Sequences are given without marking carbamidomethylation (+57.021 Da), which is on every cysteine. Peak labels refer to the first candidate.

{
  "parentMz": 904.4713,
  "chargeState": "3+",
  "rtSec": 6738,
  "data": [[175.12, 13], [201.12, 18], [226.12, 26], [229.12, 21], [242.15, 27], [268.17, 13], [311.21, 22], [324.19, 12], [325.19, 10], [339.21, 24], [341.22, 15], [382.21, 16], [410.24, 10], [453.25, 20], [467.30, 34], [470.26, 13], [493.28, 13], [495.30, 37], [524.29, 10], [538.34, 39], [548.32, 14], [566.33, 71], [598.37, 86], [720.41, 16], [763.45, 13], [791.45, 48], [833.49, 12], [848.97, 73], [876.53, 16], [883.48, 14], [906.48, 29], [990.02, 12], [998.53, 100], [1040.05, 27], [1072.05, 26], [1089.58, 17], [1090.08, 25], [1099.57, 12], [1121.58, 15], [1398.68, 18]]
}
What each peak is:
175.12,y1 +R
598.37,y6
848.97,y15 2+
906.48,y16 2+ +D
998.53,y18 2+ +PS
1072.05,y19 2+ +M[+15.9949]
1121.58,y20 2+ +V
229.12,b2 +EV
470.26,b4 +LQ
990.02,y18-NH3 2+
1040.05,y19-CH4SO 2+
1089.58,y20-CH4SO 2+
324.19,b3-H2O
201.12,a2
242.15,int. LQ
341.22,int. VLQ
1090.08,y20-CH4SO 2+ iso1
Leading candidate: EVLQVM[+15.9949]PSDSFFFSIVRDPAALAR
Reliability: 90%
Calculated monoisotopic mass: 2710.3789 Da | Bonds covered: 8 of 23 | Organism: Homo sapiens

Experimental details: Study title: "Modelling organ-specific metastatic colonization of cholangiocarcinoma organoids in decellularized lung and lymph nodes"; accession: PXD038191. Sample organism: Homo sapiens. Experimental condition: material: decellularized lung tissue. The peptides result from digestion with trypsin. Spectra were acquired by HCD fragmentation; the instrument was Orbitrap Fusion Lumos.